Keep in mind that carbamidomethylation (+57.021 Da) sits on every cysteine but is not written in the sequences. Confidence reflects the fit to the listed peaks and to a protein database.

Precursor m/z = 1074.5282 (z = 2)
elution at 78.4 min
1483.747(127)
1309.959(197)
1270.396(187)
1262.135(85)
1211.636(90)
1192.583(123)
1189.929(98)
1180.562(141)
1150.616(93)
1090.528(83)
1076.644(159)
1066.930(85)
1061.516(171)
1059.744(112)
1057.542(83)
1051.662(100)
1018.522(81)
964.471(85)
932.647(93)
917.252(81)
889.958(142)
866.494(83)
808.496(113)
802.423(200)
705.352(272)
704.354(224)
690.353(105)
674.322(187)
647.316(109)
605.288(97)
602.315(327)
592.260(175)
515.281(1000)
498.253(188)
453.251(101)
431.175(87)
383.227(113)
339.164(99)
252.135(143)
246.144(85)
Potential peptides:
1. EAYTSLFEGFLSVVQDQSK [0.60]
Peak assignments:
  704.354 y(6)
  1483.747 y(13)
  647.316 b(6)-H2O
  605.288 y(5)
  1150.616 y(10)

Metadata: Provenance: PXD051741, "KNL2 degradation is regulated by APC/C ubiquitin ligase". The material is from Arabidopsis thaliana. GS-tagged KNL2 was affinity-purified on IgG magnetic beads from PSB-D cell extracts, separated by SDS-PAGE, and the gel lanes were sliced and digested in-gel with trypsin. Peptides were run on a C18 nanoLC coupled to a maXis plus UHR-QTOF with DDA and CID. Sample conditions: extract: IgG bead affinity purification, in-gel tryptic digest. Proteolytic enzyme: trypsin. Spectra were acquired on maXis.